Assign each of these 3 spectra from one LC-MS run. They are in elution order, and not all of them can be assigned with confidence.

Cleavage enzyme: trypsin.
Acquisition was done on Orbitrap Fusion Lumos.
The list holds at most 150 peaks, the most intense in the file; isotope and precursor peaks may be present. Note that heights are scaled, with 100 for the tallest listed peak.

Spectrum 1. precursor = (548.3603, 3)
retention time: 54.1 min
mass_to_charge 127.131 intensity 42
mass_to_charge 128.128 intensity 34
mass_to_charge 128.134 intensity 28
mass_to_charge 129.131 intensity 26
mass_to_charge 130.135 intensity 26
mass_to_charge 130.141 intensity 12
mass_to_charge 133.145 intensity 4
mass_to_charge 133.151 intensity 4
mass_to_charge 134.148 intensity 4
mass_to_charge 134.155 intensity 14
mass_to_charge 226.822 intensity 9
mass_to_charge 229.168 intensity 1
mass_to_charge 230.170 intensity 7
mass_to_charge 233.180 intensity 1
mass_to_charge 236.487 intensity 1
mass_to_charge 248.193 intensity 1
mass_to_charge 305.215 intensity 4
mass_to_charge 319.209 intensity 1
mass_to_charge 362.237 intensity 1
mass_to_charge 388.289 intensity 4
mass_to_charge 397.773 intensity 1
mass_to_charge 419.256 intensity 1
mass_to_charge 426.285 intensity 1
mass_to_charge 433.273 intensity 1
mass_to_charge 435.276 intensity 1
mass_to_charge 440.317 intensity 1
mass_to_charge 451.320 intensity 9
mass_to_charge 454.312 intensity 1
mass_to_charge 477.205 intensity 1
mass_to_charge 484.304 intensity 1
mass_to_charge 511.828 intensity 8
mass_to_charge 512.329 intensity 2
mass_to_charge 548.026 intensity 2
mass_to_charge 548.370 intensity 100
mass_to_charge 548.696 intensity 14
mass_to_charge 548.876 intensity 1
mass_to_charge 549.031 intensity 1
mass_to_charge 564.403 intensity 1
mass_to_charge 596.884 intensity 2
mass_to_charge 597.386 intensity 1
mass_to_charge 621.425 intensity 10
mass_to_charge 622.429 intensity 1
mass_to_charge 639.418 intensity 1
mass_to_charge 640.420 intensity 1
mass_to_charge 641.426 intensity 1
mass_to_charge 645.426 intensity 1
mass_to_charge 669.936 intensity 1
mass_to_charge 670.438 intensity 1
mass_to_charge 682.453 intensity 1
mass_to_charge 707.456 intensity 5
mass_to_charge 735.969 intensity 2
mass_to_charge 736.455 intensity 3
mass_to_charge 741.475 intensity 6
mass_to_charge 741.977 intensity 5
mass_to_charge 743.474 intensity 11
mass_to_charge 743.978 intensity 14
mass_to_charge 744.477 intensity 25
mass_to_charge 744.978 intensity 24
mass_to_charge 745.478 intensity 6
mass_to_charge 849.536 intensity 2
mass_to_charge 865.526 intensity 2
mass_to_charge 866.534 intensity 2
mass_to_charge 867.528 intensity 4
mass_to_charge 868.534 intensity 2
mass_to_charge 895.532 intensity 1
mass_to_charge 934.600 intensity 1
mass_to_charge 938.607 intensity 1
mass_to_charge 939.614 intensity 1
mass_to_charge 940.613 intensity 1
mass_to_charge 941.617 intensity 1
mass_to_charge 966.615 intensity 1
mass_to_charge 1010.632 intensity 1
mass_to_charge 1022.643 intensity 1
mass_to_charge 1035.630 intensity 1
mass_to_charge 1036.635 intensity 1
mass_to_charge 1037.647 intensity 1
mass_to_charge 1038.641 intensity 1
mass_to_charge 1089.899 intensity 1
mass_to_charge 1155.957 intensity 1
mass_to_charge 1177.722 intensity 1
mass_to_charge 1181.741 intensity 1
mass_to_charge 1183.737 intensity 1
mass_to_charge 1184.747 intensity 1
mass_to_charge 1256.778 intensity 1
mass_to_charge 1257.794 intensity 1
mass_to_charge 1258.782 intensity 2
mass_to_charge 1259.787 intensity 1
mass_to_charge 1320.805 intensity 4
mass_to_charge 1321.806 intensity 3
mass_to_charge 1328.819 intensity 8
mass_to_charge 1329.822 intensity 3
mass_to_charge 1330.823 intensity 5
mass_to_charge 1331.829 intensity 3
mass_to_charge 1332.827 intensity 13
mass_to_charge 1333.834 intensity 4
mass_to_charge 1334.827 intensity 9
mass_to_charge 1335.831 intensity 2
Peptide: (+304.21)-GK(+304.21)IDGLK(+304.21)
P(correct): 99%
Molecular formula: C56[13C]21H134N12[15N]6O19; Precursor mass error: -0.5 ppm; Neutral mass: 1642.059 Da; Residues the ladder does not order: none
Peak identities: 127.131 reporter ion, 128.128 reporter ion, 128.134 reporter ion, 129.131 reporter ion, 130.135 reporter ion, 130.141 reporter ion, 133.145 reporter ion, 133.151 reporter ion, 134.148 reporter ion, 134.155 reporter ion, 305.215 intact tag, 362.237 b1, 397.773 b2 2+, 451.320 y1, 454.312 b3 2+, 511.828 b4 2+, 512.329 b4 2+ iso1, 564.403 y2, 596.884 b6 2+, 597.386 b6 2+ iso1, 621.425 y3, 622.429 y3 iso1, 641.426 y6 2+, 736.455 y4, 849.536 y5, 1022.643 b4

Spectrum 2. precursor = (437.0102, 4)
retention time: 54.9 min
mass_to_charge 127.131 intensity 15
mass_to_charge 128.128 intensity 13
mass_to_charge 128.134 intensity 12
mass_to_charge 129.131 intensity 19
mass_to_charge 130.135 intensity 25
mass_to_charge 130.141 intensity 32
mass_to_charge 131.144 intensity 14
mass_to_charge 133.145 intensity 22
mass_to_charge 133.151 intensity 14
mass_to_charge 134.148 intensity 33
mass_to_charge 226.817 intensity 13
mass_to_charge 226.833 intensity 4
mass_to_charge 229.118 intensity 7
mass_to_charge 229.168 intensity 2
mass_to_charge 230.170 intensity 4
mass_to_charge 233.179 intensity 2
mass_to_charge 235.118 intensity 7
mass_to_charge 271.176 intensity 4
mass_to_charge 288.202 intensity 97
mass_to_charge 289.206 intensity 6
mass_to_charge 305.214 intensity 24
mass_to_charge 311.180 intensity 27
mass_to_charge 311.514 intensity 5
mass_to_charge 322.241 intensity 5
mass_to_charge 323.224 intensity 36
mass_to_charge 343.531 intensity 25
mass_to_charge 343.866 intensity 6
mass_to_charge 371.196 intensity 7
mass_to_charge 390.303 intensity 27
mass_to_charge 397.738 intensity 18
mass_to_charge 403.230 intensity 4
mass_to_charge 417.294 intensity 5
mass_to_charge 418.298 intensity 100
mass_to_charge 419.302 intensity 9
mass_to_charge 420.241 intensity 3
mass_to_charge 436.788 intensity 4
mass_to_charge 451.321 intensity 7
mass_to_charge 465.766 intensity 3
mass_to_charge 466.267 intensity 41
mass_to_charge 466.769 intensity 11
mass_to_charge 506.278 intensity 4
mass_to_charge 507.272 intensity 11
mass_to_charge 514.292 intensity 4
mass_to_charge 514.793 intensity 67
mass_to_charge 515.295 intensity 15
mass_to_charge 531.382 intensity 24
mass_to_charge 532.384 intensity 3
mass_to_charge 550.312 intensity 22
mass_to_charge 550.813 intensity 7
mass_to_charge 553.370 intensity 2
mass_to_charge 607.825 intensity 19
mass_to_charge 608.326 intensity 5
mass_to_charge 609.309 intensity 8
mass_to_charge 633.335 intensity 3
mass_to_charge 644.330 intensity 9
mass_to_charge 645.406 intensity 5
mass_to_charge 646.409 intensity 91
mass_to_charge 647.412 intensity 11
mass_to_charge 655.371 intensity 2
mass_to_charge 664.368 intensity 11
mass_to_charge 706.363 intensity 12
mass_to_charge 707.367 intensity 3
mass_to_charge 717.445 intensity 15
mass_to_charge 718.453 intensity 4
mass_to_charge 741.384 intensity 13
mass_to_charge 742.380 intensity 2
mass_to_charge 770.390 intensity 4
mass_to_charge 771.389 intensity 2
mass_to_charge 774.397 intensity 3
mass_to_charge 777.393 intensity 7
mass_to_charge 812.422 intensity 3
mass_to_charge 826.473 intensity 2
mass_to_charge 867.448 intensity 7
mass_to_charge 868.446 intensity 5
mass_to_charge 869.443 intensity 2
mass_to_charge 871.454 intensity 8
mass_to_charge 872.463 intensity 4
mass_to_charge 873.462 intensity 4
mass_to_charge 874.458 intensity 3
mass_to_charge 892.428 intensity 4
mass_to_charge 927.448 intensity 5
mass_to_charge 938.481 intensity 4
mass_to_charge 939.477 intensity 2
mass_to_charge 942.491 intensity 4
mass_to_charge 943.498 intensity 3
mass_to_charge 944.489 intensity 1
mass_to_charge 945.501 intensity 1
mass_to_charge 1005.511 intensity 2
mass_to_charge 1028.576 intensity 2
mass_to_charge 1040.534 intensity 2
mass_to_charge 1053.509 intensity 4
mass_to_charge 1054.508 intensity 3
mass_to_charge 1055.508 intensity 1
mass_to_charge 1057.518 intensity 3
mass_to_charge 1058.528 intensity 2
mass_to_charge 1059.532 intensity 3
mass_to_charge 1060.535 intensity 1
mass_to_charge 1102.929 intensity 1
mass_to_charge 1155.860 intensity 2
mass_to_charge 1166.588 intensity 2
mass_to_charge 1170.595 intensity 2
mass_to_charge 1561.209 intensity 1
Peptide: (+304.21)-IDLAM(+15.99)YPAVK(+304.21)
P(correct): 55%
Neutral mass: 1744.012 Da
Peak identities: 127.131 reporter ion, 128.128 reporter ion, 128.134 reporter ion, 129.131 reporter ion, 130.135 reporter ion, 130.141 reporter ion, 131.144 reporter ion, 133.145 reporter ion, 133.151 reporter ion, 134.148 reporter ion, 305.214 intact tag, 390.303 a1, 418.298 b1, 419.302 b1 iso1, 451.321 y1, 506.278 y6-NH3 2+, 514.793 y6 2+, 515.295 y6 2+ iso1, 550.312 y7 2+, 550.813 y7 2+ iso1, 646.409 b3, 647.412 b3 iso1, 664.368 y9 2+, 717.445 b4, 718.453 b4 iso1, 1028.576 y6

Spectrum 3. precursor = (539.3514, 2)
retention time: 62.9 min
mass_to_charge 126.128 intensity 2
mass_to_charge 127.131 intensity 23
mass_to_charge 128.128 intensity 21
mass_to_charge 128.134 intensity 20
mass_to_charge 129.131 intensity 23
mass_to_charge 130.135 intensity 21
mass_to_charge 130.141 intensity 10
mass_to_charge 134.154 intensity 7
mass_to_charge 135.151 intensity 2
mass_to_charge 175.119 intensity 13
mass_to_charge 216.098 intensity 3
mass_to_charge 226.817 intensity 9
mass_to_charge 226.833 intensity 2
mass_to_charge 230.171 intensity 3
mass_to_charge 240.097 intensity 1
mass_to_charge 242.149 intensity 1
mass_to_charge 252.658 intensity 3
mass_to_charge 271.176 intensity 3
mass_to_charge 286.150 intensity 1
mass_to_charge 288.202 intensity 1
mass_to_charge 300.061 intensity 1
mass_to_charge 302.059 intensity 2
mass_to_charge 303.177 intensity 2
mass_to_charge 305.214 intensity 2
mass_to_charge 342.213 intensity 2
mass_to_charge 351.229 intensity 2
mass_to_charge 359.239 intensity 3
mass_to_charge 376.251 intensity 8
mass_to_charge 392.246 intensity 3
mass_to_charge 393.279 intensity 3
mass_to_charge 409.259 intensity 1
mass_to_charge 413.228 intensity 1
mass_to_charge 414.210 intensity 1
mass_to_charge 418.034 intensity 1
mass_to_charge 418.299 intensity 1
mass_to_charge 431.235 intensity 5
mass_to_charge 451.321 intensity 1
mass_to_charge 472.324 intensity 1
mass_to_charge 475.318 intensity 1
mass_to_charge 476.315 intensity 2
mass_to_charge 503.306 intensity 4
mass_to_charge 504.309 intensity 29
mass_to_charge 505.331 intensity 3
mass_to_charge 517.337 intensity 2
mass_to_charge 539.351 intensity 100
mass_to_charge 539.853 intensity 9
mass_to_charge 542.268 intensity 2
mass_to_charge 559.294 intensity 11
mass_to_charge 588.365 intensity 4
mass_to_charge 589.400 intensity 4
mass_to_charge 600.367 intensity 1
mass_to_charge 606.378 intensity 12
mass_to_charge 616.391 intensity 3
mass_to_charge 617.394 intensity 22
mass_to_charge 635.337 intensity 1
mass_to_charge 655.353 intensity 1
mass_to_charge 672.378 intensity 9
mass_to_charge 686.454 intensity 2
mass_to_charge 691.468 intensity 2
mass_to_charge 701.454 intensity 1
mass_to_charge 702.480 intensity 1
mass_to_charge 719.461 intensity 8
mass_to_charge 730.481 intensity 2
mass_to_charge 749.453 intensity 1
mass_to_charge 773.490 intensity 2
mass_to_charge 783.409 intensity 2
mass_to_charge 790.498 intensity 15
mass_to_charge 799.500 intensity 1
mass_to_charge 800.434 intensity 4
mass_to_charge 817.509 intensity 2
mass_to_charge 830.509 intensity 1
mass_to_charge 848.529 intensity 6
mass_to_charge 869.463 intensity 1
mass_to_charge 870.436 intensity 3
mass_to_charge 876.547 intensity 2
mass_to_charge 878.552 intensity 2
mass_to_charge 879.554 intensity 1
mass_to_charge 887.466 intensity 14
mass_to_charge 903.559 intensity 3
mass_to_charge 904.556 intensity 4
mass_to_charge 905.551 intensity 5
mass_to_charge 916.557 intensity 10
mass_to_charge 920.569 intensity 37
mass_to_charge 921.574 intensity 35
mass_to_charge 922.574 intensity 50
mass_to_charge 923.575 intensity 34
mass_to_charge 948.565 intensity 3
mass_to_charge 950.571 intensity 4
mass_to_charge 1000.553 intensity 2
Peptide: (+304.21)-SLTIAIR
P(correct): 98%
Molecular formula: C42[13C]7H89N11[15N]2O13; Precursor mass error: +0.4 ppm; Neutral mass: 1076.688 Da; Residues the ladder does not order: none
Peak identities: 126.128 reporter ion, 127.131 reporter ion, 128.128 reporter ion, 128.134 reporter ion, 129.131 reporter ion, 130.135 reporter ion, 130.141 reporter ion, 134.154 reporter ion, 135.151 reporter ion, 175.119 y1, 271.176 y2-NH3, 288.202 y2, 305.214 intact tag, 342.213 y3-NH3, 359.239 y3, 392.246 b1, 472.324 y4, 505.331 b2, 539.351 precursor 2+, 539.853 precursor 2+ iso1, 588.365 b3-H2O, 606.378 b3, 686.454 y6, 691.468 a4, 701.454 b4-H2O, 719.461 b4, 790.498 b5
Apparently also in the isolation window: (+304.21)-AQLLSQIQQQR [z=3] - 303.177 y2, 431.235 y3, 504.309 b2, 559.294 y4, 617.394 b3, 672.378 y5, 730.481 b4, 800.434 y6, 817.509 b5, 887.466 y7, 1000.553 y8